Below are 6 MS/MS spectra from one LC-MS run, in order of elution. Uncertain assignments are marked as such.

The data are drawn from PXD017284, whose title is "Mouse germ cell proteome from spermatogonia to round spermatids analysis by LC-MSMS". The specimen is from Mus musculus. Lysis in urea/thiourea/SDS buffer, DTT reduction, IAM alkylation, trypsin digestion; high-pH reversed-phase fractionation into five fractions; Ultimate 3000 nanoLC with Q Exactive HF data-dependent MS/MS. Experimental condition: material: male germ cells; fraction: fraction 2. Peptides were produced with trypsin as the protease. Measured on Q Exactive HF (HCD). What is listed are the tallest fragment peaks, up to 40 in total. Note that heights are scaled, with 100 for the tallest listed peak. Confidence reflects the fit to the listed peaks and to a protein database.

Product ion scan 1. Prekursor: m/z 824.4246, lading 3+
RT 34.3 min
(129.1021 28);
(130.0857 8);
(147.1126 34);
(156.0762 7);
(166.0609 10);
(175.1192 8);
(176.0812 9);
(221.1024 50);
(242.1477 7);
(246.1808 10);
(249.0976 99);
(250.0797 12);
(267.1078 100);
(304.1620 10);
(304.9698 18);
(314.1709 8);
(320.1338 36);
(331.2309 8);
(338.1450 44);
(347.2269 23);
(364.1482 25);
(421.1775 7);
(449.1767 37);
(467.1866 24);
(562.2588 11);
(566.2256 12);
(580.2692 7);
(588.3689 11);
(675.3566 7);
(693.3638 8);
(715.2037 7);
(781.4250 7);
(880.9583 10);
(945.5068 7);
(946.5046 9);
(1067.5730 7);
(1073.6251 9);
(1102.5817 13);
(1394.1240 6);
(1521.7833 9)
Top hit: EHAELLQQSHSHKDEILQTVK at M+1 - confident
Fragment annotation:
129.1021  y1-H2O
130.0857  y1-NH3
147.1126  y1
242.1477  LQ internal
246.1808  y2
249.0976  b2-H2O
267.1078  b2
314.1709  AEL internal
320.1338  b3-H2O
338.1450  b3
347.2269  y3
449.1767  b4-H2O
467.1866  b4
562.2588  b5-H2O
580.2692  b5
588.3689  y5
1073.6251  y9
1102.5817  y19^2
1521.7833  y13

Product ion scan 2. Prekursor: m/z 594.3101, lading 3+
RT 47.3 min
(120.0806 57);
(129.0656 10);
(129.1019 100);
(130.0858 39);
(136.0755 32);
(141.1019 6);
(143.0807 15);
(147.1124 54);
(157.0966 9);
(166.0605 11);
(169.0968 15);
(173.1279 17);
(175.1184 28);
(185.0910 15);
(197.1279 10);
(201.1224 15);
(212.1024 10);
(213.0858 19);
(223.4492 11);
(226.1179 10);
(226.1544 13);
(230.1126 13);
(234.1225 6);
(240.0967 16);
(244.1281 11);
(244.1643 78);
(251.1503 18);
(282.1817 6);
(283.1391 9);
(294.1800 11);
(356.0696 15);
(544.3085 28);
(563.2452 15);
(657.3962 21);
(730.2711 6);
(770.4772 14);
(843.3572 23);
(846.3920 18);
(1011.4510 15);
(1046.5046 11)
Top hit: IHN[Deamidated]NTFDPALIGDKPK - tentative; or IHNN[Deamidated]TFDPALIGDKPK - tentative
Fragment annotation, assuming the first:
120.0806  immonium F
129.1019  y1-H2O
130.0858  y1-NH3
141.1019  PA-CO internal
147.1124  y1
169.0968  PA internal
185.0910  DP-CO internal
213.0858  DP internal
226.1544  y2-H2O
244.1281  DK internal
244.1643  y2
251.1503  b2
282.1817  PAL internal
544.3085  y5
657.3962  y6
770.4772  y7
843.3572  b7
1011.4510  b9

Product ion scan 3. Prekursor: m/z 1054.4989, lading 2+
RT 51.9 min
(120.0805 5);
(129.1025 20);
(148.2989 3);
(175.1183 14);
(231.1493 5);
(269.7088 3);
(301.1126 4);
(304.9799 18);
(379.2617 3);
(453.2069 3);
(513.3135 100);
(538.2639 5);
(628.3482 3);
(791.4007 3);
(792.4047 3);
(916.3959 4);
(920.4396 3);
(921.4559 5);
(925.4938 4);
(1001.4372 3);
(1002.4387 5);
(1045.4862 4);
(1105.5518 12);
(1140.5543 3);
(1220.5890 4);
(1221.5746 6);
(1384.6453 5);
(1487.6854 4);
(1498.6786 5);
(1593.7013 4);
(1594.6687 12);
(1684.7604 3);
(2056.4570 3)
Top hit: KFFDANYDGKEYDPVAAR at M+2 - fairly confident
Fragment annotation:
120.0805  immonium F
175.1183  y1
301.1126  DAN internal
513.3135  y5
538.2639  b4
628.3482  y6
791.4007  y7
792.4047  y7 iso1
920.4396  y8
1001.4372  b8
1002.4387  b8 iso1
1105.5518  y10
1220.5890  y11
1593.7013  b13

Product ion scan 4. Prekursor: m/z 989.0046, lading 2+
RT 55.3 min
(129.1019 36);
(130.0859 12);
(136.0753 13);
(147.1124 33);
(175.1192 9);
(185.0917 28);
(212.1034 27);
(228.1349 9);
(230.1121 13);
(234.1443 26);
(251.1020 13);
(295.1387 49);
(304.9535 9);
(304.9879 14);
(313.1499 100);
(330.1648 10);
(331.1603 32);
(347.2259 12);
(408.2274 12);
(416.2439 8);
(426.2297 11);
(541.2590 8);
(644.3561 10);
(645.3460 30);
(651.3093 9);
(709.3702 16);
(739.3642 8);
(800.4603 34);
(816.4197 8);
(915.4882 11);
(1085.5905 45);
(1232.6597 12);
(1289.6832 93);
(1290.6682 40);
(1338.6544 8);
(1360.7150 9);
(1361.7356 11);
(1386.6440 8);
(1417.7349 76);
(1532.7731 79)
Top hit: GATTIDGAGFGIDRPAELSK at M+1 - confident
Fragment annotation:
129.1019  y1-H2O
130.0859  y1-NH3
147.1124  y1
212.1034  b3-H2O
230.1121  b3
234.1443  y2
313.1499  b4-H2O
330.1648  TID internal
331.1603  b4
347.2259  y3
426.2297  b5-H2O
541.2590  b6-H2O
644.3561  y6
645.3460  y12^2
709.3702  y14^2
800.4603  y7
915.4882  y8
1085.5905  y10
1232.6597  y11
1289.6832  y12
1360.7150  y13
1417.7349  y14
1532.7731  y15

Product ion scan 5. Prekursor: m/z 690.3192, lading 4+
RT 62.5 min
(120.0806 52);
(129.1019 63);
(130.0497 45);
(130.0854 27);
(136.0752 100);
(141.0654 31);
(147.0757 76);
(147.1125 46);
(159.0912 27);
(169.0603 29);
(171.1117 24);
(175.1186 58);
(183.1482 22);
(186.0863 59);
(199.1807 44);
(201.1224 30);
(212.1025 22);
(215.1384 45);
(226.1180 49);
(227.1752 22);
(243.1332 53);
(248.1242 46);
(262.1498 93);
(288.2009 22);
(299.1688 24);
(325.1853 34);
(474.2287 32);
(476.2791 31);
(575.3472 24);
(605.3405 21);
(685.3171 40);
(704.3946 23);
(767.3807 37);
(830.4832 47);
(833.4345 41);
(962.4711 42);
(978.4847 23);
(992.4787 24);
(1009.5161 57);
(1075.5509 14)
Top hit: ANMGVFREDVTFEDHPLNPNPDSR at M+1 - fairly confident
Fragment annotation:
120.0806  immonium F
169.0603  b2-NH3
175.1186  y1
186.0863  b2
262.1498  y2
325.1853  PLN internal
474.2287  y4
685.3171  y6
992.4787  y9-NH3

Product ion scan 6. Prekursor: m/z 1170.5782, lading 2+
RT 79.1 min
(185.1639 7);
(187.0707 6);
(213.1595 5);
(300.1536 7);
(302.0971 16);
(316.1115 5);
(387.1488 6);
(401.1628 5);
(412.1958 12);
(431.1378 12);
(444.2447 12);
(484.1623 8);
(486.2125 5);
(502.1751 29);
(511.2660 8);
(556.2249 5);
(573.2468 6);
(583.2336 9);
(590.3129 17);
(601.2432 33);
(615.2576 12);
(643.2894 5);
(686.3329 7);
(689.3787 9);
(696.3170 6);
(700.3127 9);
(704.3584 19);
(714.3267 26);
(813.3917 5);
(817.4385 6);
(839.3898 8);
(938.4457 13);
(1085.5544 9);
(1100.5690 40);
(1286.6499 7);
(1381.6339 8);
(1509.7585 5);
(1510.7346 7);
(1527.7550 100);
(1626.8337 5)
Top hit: IVN[Deamidated]GEEAVPGSWPWQVSLQDK - fairly confident
Fragment annotation:
185.1639  a2
187.0707  GE internal
213.1595  b2
300.1536  EAV internal
302.0971  N[Deamidated]GE internal
316.1115  GEE internal
387.1488  GEEA internal
401.1628  VN[Deamidated]GE internal
412.1958  PWQ internal
431.1378  N[Deamidated]GEE internal
511.2660  PWQV internal
590.3129  y5
643.2894  b6
686.3329  a7
689.3787  y6
696.3170  b7-H2O
714.3267  b7
813.3917  b8
817.4385  y7
1100.5690  y9
1286.6499  y10
1509.7585  y13-H2O
1510.7346  y13-NH3
1527.7550  y13
1626.8337  y14